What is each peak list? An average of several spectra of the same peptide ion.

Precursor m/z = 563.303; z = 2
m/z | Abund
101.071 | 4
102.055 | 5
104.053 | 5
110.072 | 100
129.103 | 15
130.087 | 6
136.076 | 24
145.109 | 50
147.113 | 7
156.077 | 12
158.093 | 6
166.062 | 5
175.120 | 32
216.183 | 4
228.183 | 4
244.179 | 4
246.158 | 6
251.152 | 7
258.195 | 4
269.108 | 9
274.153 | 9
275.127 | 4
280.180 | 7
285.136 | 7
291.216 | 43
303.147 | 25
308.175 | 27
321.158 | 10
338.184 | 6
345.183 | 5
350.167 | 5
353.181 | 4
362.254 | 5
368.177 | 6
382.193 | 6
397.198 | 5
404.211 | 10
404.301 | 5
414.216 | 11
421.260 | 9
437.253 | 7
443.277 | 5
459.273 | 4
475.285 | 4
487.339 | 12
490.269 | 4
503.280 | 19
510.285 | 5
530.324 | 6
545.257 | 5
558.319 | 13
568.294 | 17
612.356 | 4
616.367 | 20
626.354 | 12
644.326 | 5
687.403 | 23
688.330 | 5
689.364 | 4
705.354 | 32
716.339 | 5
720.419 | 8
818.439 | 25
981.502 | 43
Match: [iTRAQ4plex]-YIHMVYR
Assignment confidence: near certain
Mods: an iTRAQ 4-plex tag on the N-terminus; Molecular formula: C50[13C]3H80N13[15N]O11S; Explained intensity: 53%; Cleavages seen: 6 of 6; Order taken from the database: none
Peak assignments: 110.07 H immonium, 145.11 whole tag, 705.35 y5, 175.12 y1, 308.18 b1, 818.44 y6, 136.08 Y immonium, 568.29 y4, 558.32 b3, 321.16 y2-NH3, 269.11 internal-HM, 421.26 b2, 280.18 a1, 251.15 internal-IH, 437.25 y3, 368.18 internal-HMV, 158.09 y1-NH3, 338.18 y2, 382.19 internal-IHM, 530.32 a3, 345.18 b4^2, 104.05 M immonium, 688.33 y5-NH3, 689.36 b4, 353.18 y5^2

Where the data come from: This one is from Plasmodium falciparum. Fragment ions were generated by HCD.